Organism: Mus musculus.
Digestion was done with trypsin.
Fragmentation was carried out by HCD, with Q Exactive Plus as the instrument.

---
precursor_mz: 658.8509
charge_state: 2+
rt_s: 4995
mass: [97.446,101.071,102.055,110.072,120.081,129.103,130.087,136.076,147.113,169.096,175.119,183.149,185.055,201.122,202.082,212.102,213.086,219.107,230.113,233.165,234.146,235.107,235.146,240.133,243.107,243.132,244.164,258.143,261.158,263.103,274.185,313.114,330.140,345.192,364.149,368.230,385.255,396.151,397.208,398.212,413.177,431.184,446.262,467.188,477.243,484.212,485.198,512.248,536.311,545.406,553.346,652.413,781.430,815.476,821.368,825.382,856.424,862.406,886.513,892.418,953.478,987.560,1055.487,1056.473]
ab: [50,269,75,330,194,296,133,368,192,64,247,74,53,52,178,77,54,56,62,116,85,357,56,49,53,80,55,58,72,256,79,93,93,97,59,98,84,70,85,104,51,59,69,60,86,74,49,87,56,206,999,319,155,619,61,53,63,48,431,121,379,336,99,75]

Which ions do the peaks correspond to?
mz,ion
175.119,y1 +R
385.255,y3 +PL
553.346,y5 +PA
652.413,y6 +V
815.476,y7 +Y
886.513,y8 +A
987.560,y9 +T
202.082,b2 +SN
330.140,b3 +Q
431.184,b4 +T
368.230,y3-NH3
185.055,b2-NH3
313.114,b3-NH3
413.177,b4-H2O
484.212,b5-H2O
485.198,b5-NH3
169.096,int. PA
212.102,int. QT-H2O
230.113,int. QT
235.107,int. AY
243.107,int. NQ
101.071,Imm-Q
136.076,Imm-Y

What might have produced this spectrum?
SNQTAYVPAPLR (confidence 0.99)

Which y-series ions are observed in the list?
y1, y3, y5, y6, y7, y8 and y9.